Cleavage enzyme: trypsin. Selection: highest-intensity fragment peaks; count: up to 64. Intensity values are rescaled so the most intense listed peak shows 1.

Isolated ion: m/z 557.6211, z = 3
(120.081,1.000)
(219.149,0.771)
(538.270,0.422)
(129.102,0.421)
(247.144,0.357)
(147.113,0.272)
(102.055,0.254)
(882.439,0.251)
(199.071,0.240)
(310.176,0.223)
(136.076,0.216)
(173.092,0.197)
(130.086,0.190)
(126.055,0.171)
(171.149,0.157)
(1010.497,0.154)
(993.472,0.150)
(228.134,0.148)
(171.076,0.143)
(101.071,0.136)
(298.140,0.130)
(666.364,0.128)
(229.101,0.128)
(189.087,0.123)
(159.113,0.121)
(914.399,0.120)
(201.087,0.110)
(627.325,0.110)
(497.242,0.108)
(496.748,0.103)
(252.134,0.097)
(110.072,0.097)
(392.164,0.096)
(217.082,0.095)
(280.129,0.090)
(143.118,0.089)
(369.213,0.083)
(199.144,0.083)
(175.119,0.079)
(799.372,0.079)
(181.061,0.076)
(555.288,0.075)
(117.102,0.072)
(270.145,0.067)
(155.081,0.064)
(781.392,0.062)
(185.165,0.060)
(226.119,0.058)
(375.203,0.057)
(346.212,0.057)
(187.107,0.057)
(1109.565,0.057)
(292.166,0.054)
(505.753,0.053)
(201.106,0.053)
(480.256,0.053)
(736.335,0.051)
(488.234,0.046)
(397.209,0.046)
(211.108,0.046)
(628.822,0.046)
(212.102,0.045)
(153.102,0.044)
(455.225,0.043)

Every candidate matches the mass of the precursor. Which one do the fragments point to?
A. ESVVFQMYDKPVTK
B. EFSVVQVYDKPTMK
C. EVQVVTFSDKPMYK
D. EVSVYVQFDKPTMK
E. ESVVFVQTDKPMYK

Best fit: E

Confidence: 99%
Peak identities: Q immonium = 101.071, a1 = 102.055, F immonium = 120.081, y1-H2O = 129.102, y1-NH3 = 130.086, Y immonium = 136.076, y1 = 147.113, internal-SV-CO = 159.113, internal-VV-CO = 171.149, internal-SV = 187.107, a2 = 189.087, b2-H2O = 199.071, internal-VV = 199.144, internal-PM-CO = 201.106, b2 = 217.082, internal-VF-CO = 219.149, internal-VQ = 228.134, internal-PM = 229.101, internal-VF = 247.144, y2-H2O = 292.166, b3-H2O = 298.140, y2 = 310.176, internal-VVF = 346.212, internal-FVQ = 375.203, internal-PMY = 392.164, b4-H2O = 397.209, y8-H2O++ = 496.748, y8-NH3++ = 497.242, y8++ = 505.753, y4 = 538.270, y9++ = 555.288, y10++ = 628.822, y5 = 666.364, y6 = 781.392, y7 = 882.439, y8-NH3 = 993.472, y8 = 1010.497, y9 = 1109.565